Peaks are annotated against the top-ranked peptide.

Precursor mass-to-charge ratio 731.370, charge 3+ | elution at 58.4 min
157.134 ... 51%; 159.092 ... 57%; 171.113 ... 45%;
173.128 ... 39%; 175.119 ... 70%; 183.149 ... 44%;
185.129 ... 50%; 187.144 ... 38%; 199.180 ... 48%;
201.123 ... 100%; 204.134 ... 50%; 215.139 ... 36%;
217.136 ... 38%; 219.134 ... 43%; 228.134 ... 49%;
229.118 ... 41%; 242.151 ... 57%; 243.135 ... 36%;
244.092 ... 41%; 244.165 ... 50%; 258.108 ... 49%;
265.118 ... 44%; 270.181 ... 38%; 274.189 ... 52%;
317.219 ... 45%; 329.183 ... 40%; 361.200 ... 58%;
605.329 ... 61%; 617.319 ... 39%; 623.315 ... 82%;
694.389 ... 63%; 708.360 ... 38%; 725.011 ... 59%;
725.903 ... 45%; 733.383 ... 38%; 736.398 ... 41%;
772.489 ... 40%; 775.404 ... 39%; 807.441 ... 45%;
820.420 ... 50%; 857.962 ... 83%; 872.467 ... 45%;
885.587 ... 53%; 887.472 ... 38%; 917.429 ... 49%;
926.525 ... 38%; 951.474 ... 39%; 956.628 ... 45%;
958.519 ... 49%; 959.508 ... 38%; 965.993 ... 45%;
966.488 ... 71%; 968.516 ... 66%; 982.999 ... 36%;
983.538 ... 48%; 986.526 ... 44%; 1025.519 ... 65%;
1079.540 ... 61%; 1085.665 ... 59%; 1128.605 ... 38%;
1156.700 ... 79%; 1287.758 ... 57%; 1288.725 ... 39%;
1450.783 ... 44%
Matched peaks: 204.134 = y2, 317.219 = y3, 772.489 = y7, 885.587 = y8, 956.628 = y9, 1085.665 = y10, 1156.700 = y11, 1287.758 = y12, 1450.783 = y13, 725.903 = y13++, 807.441 = y14++, 857.962 = y15++, 1025.519 = y18++, 258.108 = b3, 244.092 = internal-ADG, 270.181 = internal-VLG
Proposed peptide: AADGYTYYMAEALLDKVLGK
Confidence in the match: confident, 99%
Intensity explained: 26%; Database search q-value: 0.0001

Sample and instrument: The digest was prepared with trypsin.